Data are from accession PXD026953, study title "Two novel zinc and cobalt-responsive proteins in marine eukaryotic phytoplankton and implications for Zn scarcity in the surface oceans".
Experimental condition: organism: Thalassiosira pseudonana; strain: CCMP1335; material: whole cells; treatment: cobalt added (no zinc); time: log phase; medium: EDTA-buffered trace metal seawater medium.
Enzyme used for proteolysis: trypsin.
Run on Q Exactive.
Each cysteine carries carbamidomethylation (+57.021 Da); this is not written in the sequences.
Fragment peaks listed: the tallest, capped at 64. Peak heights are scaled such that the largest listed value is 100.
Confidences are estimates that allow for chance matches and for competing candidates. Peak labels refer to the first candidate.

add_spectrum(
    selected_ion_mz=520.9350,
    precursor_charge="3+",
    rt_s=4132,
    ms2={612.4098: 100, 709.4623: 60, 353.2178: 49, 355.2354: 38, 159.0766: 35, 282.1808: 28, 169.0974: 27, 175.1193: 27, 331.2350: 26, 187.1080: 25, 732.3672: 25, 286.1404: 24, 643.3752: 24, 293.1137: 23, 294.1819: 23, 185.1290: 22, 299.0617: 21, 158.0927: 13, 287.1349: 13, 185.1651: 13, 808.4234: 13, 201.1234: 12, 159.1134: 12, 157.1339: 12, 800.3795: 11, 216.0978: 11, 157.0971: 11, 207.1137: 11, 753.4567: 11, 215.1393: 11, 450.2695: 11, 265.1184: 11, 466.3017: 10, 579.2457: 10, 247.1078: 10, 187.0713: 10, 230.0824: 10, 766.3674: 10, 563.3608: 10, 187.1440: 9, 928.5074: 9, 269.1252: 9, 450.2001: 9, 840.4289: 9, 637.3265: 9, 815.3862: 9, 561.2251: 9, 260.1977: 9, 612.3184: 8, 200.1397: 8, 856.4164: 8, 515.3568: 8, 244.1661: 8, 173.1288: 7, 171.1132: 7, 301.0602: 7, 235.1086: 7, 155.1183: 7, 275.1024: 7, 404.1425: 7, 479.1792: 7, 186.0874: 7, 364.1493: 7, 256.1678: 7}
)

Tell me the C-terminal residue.
K (lysine).

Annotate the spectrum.
b2+ = 159.0766, internal ALA = 256.1678, y2+ = 260.1977, b3-H2O+ = 269.1252, internal PAL = 282.1808, b3+ = 287.1349, y3+ = 331.2350, internal PALA = 353.2178, y7++ = 355.2354, internal YEA = 364.1493, b4+ = 450.2001, internal PPALA = 450.2695, internal PALAL = 466.3017, internal YEAD = 479.1792, y5+ = 515.3568, internal PPALAL = 563.3608, b5+ = 579.2457, y6+ = 612.4098, y7+ = 709.4623

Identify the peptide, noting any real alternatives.
ASQYEADSPPALALK
Reliability: 99%

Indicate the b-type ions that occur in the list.
b2, b3, b4 and b5.

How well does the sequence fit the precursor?
From the calculated m/z, 520.9350, an error of 0.0 ppm follows.